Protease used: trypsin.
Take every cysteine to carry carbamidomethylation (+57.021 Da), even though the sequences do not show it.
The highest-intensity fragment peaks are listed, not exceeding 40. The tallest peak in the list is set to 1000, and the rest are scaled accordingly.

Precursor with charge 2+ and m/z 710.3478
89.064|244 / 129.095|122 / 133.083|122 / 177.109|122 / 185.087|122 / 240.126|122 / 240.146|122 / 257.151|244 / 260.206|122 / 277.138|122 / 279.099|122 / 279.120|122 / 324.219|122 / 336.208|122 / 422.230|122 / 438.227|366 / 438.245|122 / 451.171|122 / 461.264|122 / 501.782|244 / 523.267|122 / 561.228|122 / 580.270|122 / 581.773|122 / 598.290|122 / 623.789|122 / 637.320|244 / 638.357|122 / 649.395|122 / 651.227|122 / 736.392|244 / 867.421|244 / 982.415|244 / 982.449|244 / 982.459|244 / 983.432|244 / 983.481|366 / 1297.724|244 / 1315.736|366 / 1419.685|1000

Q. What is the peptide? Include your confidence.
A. RHGATNVMDYQK
Confidence: firm, 99%

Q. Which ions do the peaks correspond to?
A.
b2-17	277.14
b4	422.23
y3	438.23
b5	523.27
y11-17(2+)	623.79
b6	637.32
b7	736.39
b8	867.42
b9	982.45
p	1419.69